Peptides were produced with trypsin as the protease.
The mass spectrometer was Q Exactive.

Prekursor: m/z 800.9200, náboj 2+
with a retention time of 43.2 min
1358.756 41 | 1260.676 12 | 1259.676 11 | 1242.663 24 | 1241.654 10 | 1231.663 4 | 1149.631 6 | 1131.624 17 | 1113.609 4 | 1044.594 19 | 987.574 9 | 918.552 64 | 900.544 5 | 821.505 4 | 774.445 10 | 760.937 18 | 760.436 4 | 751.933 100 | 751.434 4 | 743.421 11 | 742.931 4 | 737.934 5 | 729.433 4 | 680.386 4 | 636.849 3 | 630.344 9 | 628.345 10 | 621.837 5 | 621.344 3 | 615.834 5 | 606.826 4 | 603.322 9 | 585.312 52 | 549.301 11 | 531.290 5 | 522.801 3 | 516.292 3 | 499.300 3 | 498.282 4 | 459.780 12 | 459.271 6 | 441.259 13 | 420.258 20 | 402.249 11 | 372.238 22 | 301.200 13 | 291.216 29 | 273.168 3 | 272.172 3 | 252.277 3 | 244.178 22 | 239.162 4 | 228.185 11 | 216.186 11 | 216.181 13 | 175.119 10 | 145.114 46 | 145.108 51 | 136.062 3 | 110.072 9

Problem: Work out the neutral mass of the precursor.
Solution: (m/z − 1.00728) × 2 = 1599.825 Da.

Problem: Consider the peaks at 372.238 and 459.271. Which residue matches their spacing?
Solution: They sit 87.033 apart, and that matches serine (S) (residue mass 87.032).

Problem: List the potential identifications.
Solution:
1) (+144.10)-VQSGS(+79.97)PK(+144.10)EEK(+144.10)	99%

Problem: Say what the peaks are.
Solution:
mz,ion
291.216,y1
420.258,y2
549.301,y3
821.505,y4
918.552,y5
459.780,y5 2+
244.178,b1
372.238,b2
459.271,b3
516.292,b4
402.249,y2-H2O
531.290,y3-H2O
900.544,y5-H2O
987.574,y6-H3PO4
1044.594,y7-H3PO4
522.801,y7-H3PO4 2+
1131.624,y8-H3PO4
630.344,y9-H3PO4 2+
441.259,b3-H2O
498.282,b4-H2O
585.312,b5-H3PO4
606.826,b9-H3PO4 2+
216.181,a1
751.933,precursor-H3PO4 2+
499.300,PK(+144.10)E internal
628.345,PK(+144.10)EE internal
145.108,cleaved tag

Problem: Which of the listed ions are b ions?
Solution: b1, b2, b3 and b4.